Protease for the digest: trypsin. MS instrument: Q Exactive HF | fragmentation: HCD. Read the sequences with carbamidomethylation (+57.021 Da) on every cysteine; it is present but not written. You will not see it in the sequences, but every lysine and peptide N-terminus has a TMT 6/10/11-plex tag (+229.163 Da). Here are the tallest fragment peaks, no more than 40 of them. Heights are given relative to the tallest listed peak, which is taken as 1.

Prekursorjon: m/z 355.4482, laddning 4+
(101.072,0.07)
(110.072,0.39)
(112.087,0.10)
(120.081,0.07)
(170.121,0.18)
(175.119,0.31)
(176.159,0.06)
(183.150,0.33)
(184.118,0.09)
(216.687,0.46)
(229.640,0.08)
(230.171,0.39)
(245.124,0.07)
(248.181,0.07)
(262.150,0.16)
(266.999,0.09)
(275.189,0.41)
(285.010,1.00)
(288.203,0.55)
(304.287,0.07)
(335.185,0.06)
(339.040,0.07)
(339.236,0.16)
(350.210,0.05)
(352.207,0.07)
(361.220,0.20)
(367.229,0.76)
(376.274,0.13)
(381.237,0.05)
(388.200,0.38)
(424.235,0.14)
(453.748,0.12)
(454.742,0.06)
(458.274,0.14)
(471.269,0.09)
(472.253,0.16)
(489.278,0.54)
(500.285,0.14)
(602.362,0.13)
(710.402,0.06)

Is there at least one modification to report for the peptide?
No modification to report.

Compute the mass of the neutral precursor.
Using (m/z − 1.00728) × 4, the mass is 1417.764 Da.

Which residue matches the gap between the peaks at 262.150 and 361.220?
The gap is 99.070, which matches valine (V), residue mass 99.068.

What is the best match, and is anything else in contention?
HLETHNPVSR - high

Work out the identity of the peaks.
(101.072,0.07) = ?
(110.072,0.39) = imm H
(112.087,0.10) = imm R-NH3
(120.081,0.07) = ?
(170.121,0.18) = ?
(175.119,0.31) = y1
(176.159,0.06) = ?
(183.150,0.33) = ?
(184.118,0.09) = b1^2+
(216.687,0.46) = ?
(229.640,0.08) = y4^2+
(230.171,0.39) = tag ion
(245.124,0.07) = y2-NH3
(248.181,0.07) = ?
(262.150,0.16) = y2
(266.999,0.09) = ?
(275.189,0.41) = ?
(285.010,1.00) = ?
(288.203,0.55) = ?
(304.287,0.07) = ?
(335.185,0.06) = ?
(339.040,0.07) = ?
(339.236,0.16) = a1
(350.210,0.05) = ?
(352.207,0.07) = ?
(361.220,0.20) = y3
(367.229,0.76) = b1
(376.274,0.13) = ?
(381.237,0.05) = ?
(388.200,0.38) = ?
(424.235,0.14) = b5^2+
(453.748,0.12) = ?
(454.742,0.06) = ?
(458.274,0.14) = y4
(471.269,0.09) = ?
(472.253,0.16) = b6-H2O^2+
(489.278,0.54) = ?
(500.285,0.14) = ?
(602.362,0.13) = ?
(710.402,0.06) = b4

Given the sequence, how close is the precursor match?
We calculate m/z 355.4480, so the error is +0.6 ppm.